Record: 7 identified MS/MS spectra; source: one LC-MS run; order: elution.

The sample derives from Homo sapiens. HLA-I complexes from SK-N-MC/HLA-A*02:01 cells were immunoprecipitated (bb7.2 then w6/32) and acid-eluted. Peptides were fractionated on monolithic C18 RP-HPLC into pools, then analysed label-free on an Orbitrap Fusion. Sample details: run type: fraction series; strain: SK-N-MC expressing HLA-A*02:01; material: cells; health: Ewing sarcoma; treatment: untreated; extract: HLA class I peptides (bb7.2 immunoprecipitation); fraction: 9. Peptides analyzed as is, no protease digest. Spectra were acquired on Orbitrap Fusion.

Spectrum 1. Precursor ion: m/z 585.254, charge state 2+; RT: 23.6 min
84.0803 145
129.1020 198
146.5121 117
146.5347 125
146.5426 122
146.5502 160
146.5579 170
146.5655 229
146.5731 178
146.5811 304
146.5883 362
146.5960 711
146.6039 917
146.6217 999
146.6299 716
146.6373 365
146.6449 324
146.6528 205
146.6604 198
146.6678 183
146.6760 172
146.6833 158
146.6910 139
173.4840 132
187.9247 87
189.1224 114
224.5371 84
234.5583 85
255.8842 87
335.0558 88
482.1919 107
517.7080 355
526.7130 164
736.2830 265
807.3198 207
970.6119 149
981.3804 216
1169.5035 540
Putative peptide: KM(ox)DETDASSAV
Posterior probability: 0.90
Alternatives: n/a
Formula: C45H76N12O22S | Calculated monoisotopic mass: 1168.4918 Da | Species: Homo sapiens
Ions assigned:
84.0803 145 immonium K-NH3
129.1020 198 n/a
146.5121 117 n/a
146.5347 125 n/a
146.5426 122 n/a
146.5502 160 n/a
146.5579 170 n/a
146.5655 229 n/a
146.5731 178 n/a
146.5811 304 n/a
146.5883 362 n/a
146.5960 711 n/a
146.6039 917 n/a
146.6217 999 n/a
146.6299 716 n/a
146.6373 365 n/a
146.6449 324 n/a
146.6528 205 n/a
146.6604 198 n/a
146.6678 183 n/a
146.6760 172 n/a
146.6833 158 n/a
146.6910 139 n/a
173.4840 132 n/a
187.9247 87 n/a
189.1224 114 y2+
224.5371 84 n/a
234.5583 85 n/a
255.8842 87 n/a
335.0558 88 n/a
482.1919 107 b9-H2O++
517.7080 355 b10-H2O++
526.7130 164 b10++
736.2830 265 b6+
807.3198 207 b7+
970.6119 149 n/a
981.3804 216 b9+
1169.5035 540 precursor+

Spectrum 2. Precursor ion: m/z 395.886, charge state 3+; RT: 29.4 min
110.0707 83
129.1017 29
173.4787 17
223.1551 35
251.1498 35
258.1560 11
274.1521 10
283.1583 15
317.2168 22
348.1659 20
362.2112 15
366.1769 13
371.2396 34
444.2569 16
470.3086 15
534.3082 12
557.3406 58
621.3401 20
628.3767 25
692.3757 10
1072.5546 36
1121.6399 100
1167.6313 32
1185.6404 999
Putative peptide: HLDKASVM(ox)RL
Posterior probability: 0.99
Alternatives: n/a
Formula: C50H88N16O15S | Calculated monoisotopic mass: 1184.6336 Da | Species: Homo sapiens
Ions assigned:
110.0707 83 immonium H
129.1017 29 n/a
173.4787 17 n/a
223.1551 35 a2+
251.1498 35 b2+
258.1560 11 n/a
274.1521 10 b5-H2O++
283.1583 15 b5++
317.2168 22 n/a
348.1659 20 b3-H2O+
362.2112 15 n/a
366.1769 13 b3+
371.2396 34 y3-CH4SO+
444.2569 16 n/a
470.3086 15 y4-CH4SO+
534.3082 12 y4+
557.3406 58 y5-CH4SO+
621.3401 20 y5+
628.3767 25 y6-CH4SO+
692.3757 10 y6+
1072.5546 36 n/a
1121.6399 100 n/a
1167.6313 32 n/a
1185.6404 999 precursor+

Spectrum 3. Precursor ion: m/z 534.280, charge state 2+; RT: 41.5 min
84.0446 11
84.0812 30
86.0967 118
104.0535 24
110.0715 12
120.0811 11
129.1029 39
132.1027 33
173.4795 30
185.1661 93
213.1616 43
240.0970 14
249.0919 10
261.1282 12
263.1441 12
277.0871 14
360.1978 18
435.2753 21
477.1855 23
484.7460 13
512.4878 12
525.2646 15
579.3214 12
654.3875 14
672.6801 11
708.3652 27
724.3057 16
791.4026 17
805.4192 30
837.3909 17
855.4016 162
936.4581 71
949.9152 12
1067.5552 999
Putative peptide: VIM(ox)EKSTML
Posterior probability: 0.99
Alternatives: n/a
Formula: C45H82N10O15S2 | Calculated monoisotopic mass: 1066.5403 Da | Species: Homo sapiens
Ions assigned:
84.0446 11 immonium E-H2O
84.0812 30 immonium K-NH3
86.0967 118 immonium L/I
104.0535 24 immonium M
110.0715 12 n/a
120.0811 11 n/a
129.1029 39 n/a
132.1027 33 y1+
173.4795 30 n/a
185.1661 93 a2+
213.1616 43 b2+
240.0970 14 n/a
249.0919 10 n/a
261.1282 12 n/a
263.1441 12 y2+
277.0871 14 n/a
360.1978 18 b3+
435.2753 21 n/a
477.1855 23 n/a
484.7460 13 y8++
512.4878 12 n/a
525.2646 15 n/a
579.3214 12 y5+
654.3875 14 n/a
672.6801 11 n/a
708.3652 27 y6+
724.3057 16 n/a
791.4026 17 y7-CH4SO+
805.4192 30 b7+
837.3909 17 y7-H2O+
855.4016 162 y7+
936.4581 71 b8+
949.9152 12 n/a
1067.5552 999 precursor+

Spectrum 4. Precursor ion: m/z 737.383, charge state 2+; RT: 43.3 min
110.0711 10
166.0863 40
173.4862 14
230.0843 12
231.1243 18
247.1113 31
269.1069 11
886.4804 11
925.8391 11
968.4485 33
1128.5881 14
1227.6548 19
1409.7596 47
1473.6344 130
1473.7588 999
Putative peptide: VM(ox)VNQGLTKHMTV
Posterior probability: 0.90
Alternatives: n/a
Formula: C62H108N18O19S2 | Calculated monoisotopic mass: 1472.7480 Da | Species: Homo sapiens
Ions assigned:
110.0711 10 immonium H
166.0863 40 n/a
173.4862 14 n/a
230.0843 12 n/a
231.1243 18 n/a
247.1113 31 b2+
269.1069 11 n/a
886.4804 11 y8+
925.8391 11 n/a
968.4485 33 n/a
1128.5881 14 y10+
1227.6548 19 y11+
1409.7596 47 n/a
1473.6344 130 n/a
1473.7588 999 precursor+

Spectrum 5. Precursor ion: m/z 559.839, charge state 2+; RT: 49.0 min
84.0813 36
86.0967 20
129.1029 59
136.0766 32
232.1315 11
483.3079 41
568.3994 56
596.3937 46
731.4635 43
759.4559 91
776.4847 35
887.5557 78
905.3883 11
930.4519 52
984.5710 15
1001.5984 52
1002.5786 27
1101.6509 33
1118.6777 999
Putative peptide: RLVNIYKNV
Posterior probability: 0.99
Alternatives: n/a
Formula: C51H87N15O13 | Calculated monoisotopic mass: 1117.6608 Da | Species: Homo sapiens
Ions assigned:
84.0813 36 immonium K-NH3
86.0967 20 immonium L/I
129.1029 59 n/a
136.0766 32 immonium Y
232.1315 11 y2+
483.3079 41 b4+
568.3994 56 a5+
596.3937 46 b5+
731.4635 43 a6+
759.4559 91 b6+
776.4847 35 n/a
887.5557 78 b7+
905.3883 11 n/a
930.4519 52 n/a
984.5710 15 b8-NH3+
1001.5984 52 b8+
1002.5786 27 n/a
1101.6509 33 n/a
1118.6777 999 precursor+

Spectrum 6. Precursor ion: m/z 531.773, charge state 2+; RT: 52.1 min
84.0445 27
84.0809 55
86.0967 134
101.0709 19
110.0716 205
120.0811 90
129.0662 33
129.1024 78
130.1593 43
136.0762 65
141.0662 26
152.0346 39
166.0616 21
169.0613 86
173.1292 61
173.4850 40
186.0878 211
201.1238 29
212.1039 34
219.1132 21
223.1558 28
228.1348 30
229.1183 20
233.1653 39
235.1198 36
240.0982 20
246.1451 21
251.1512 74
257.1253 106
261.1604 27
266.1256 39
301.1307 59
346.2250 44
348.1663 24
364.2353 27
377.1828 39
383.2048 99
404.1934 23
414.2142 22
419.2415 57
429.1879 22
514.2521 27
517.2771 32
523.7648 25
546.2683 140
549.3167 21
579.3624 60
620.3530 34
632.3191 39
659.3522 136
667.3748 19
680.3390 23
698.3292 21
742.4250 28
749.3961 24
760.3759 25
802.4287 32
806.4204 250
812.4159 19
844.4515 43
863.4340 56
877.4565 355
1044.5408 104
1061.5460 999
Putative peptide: GQAFLYHQV
Posterior probability: 0.99
Alternatives: n/a
Formula: C50H71N13O13 | Calculated monoisotopic mass: 1061.5294 Da | Species: Homo sapiens
Ions assigned:
84.0445 27 immonium Q-NH3
84.0809 55 n/a
86.0967 134 immonium L/I
101.0709 19 immonium Q
110.0716 205 immonium H
120.0811 90 immonium F
129.0662 33 n/a
129.1024 78 n/a
130.1593 43 n/a
136.0762 65 immonium Y
141.0662 26 n/a
152.0346 39 n/a
166.0616 21 n/a
169.0613 86 b2-NH3+
173.1292 61 n/a
173.4850 40 n/a
186.0878 211 b2+
201.1238 29 n/a
212.1039 34 n/a
219.1132 21 internal AF
223.1558 28 n/a
228.1348 30 y2-H2O+
229.1183 20 y2-NH3+
233.1653 39 internal FL-CO
235.1198 36 n/a
240.0982 20 b3-NH3+
246.1451 21 y2+
251.1512 74 n/a
257.1253 106 b3+
261.1604 27 internal FL
266.1256 39 internal HQ
301.1307 59 internal YH
346.2250 44 n/a
348.1663 24 n/a
364.2353 27 n/a
377.1828 39 n/a
383.2048 99 y3+
404.1934 23 b4+
414.2142 22 internal LYH
419.2415 57 n/a
429.1879 22 internal YHQ
514.2521 27 n/a
517.2771 32 b5+
523.7648 25 n/a
546.2683 140 y4+
549.3167 21 n/a
579.3624 60 n/a
620.3530 34 n/a
632.3191 39 n/a
659.3522 136 y5+
667.3748 19 n/a
680.3390 23 b6+
698.3292 21 n/a
742.4250 28 n/a
749.3961 24 n/a
760.3759 25 n/a
802.4287 32 n/a
806.4204 250 y6+
812.4159 19 n/a
844.4515 43 n/a
863.4340 56 n/a
877.4565 355 y7+
1044.5408 104 n/a
1061.5460 999 n/a

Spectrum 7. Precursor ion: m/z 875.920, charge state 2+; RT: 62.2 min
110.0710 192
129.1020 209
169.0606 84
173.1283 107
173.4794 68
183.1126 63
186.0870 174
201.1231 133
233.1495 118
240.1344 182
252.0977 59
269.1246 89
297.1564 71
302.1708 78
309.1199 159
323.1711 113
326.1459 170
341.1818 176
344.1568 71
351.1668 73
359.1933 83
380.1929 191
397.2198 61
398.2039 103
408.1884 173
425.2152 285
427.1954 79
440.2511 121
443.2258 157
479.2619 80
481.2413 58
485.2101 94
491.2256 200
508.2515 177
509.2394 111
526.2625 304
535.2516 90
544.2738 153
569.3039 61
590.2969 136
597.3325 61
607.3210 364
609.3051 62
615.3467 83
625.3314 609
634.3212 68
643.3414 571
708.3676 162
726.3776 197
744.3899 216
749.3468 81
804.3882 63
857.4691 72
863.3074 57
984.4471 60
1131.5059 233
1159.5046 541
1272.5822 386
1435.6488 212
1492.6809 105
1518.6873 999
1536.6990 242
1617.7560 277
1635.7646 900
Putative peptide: (ac)-SGGKYVDSEGHLYTVP
Posterior probability: 0.99
Alternatives: n/a
Formula: C78H115N19O27 | Calculated monoisotopic mass: 1749.8210 Da | Species: Homo sapiens
Ions assigned:
110.0710 192 immonium H
129.1020 209 n/a
169.0606 84 b2-H2O+
173.1283 107 n/a
173.4794 68 n/a
183.1126 63 n/a
186.0870 174 n/a
201.1231 133 n/a
233.1495 118 n/a
240.1344 182 n/a
252.0977 59 n/a
269.1246 89 n/a
297.1564 71 n/a
302.1708 78 n/a
309.1199 159 n/a
323.1711 113 n/a
326.1459 170 n/a
341.1818 176 n/a
344.1568 71 n/a
351.1668 73 n/a
359.1933 83 n/a
380.1929 191 n/a
397.2198 61 n/a
398.2039 103 n/a
408.1884 173 n/a
425.2152 285 n/a
427.1954 79 n/a
440.2511 121 n/a
443.2258 157 n/a
479.2619 80 n/a
481.2413 58 n/a
485.2101 94 n/a
491.2256 200 n/a
508.2515 177 n/a
509.2394 111 n/a
526.2625 304 n/a
535.2516 90 b5+
544.2738 153 n/a
569.3039 61 n/a
590.2969 136 n/a
597.3325 61 n/a
607.3210 364 n/a
609.3051 62 n/a
615.3467 83 n/a
625.3314 609 n/a
634.3212 68 b6+
643.3414 571 n/a
708.3676 162 n/a
726.3776 197 n/a
744.3899 216 n/a
749.3468 81 b7+
804.3882 63 n/a
857.4691 72 n/a
863.3074 57 n/a
984.4471 60 n/a
1131.5059 233 a11+
1159.5046 541 b11+
1272.5822 386 b12+
1435.6488 212 b13+
1492.6809 105 n/a
1518.6873 999 b14-H2O+
1536.6990 242 b14+
1617.7560 277 b15-H2O+
1635.7646 900 b15+